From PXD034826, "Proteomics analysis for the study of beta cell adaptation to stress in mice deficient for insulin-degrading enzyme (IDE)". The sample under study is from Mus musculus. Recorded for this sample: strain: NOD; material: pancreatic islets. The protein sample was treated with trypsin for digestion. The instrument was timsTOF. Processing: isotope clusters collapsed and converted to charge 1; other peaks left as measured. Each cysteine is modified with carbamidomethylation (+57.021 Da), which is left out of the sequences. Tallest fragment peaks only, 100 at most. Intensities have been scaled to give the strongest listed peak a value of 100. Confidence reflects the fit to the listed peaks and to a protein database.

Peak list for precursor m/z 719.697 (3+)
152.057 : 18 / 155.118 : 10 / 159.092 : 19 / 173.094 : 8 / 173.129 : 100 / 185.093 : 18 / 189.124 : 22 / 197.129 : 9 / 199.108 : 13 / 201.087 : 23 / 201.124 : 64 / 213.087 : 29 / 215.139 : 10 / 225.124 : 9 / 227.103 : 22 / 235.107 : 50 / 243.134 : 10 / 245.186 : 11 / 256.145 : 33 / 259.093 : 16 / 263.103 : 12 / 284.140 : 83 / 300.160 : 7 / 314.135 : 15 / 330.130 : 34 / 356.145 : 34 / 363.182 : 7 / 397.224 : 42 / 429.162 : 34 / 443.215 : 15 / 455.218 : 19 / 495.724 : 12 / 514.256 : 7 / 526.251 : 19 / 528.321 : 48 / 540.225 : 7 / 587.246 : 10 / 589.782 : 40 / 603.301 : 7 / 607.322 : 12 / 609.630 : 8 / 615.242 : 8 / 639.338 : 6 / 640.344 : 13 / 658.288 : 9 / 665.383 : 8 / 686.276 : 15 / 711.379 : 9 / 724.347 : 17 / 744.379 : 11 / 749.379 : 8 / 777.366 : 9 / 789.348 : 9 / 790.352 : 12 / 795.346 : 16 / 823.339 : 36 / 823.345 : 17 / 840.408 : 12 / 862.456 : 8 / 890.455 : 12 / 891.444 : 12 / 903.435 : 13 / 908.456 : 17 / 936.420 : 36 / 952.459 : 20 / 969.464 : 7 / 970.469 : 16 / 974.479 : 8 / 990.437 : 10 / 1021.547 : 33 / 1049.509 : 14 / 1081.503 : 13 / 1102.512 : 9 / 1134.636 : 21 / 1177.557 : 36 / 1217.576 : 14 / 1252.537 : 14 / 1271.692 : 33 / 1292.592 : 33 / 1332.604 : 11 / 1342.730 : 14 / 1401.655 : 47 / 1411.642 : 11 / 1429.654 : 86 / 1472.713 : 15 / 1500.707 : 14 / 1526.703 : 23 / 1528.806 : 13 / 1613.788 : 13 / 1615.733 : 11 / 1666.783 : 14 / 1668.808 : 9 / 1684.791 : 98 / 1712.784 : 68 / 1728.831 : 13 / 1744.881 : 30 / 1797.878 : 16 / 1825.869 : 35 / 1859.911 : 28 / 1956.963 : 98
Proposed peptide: VTPDTDWAHLLQDHPWLL
Match confidence: confident
PTMs: none
Calculated mass: 2156.0691 Da
Cleavages seen: 13 of 17
From protein: ATP-citrate synthase (Acly, Q91V92)
Protein positions: 34-51
Species: Mus musculus
Observed mass: 2156.069 Da
Termini: one end was not made by the enzyme
Fragment annotation:
imm(W): 159.09
a2: 173.13
b2: 201.12
y2: 245.19
internal TPD: 314.14
internal PWL: 397.22
internal PDTD: 429.16
b5: 514.26
y4: 528.32
internal PDTDW: 615.24
y5: 665.38
internal PDTDWA: 686.28
y7-H2O: 890.46
y7-NH3: 891.44
y7: 908.46
y16-NH3²⁺: 970.47
y8: 1021.55
y9: 1134.64
y10: 1271.69
y11: 1342.73
y12: 1528.81
y14: 1744.88
y15: 1859.91
y16: 1956.96